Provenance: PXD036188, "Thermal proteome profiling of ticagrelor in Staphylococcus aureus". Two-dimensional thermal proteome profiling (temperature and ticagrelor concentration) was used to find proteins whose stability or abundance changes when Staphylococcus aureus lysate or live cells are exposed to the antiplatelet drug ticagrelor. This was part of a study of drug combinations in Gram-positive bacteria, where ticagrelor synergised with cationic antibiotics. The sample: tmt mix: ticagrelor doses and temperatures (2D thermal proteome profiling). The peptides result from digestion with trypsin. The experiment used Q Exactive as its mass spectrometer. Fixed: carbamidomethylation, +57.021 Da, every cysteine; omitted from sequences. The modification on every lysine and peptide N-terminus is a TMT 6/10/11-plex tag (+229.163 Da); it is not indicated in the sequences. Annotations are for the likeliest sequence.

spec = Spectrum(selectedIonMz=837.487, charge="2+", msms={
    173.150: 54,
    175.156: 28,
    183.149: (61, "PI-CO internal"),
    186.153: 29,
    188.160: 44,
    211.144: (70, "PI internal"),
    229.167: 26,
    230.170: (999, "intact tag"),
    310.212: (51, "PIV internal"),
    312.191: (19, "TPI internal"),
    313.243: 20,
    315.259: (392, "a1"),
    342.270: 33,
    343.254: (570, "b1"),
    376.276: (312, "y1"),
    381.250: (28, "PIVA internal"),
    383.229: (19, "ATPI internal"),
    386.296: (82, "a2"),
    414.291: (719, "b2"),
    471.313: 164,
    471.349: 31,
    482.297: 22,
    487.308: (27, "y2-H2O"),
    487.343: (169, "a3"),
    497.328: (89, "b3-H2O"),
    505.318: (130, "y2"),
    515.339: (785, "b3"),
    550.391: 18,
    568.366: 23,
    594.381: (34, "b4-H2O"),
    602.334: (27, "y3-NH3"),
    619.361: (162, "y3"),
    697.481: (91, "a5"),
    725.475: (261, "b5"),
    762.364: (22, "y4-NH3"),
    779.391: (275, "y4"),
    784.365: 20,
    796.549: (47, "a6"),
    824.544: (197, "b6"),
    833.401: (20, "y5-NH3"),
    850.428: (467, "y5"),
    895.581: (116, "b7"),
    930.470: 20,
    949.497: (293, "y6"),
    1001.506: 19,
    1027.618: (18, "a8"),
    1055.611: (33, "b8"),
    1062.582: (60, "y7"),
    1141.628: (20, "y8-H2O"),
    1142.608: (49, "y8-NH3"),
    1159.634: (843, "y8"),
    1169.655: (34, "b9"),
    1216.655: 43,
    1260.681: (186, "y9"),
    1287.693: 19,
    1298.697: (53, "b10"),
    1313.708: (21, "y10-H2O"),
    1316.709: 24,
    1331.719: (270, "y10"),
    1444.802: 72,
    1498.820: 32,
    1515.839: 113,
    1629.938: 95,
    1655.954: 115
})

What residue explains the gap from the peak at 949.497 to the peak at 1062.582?
The spacing of 113.085 matches leucine or isoleucine (L/I), whose residue mass is 113.084.

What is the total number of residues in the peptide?
Peptide length = 11 residues.

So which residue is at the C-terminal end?
Lysine, symbol K.

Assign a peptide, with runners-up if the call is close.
{"IATPIVACNEK": "very high"}

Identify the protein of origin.
Type II NADH:quinone oxidoreductase (SAV0941, Q99VE0), residues 231 to 241.

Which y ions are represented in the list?
y1, y2, y3, y4, y5, y6, y7, y8, y9 and y10.

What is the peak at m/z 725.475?
The signal at m/z 725.475 corresponds to b5, namely the first 5 residues (IATPI), charge 1+.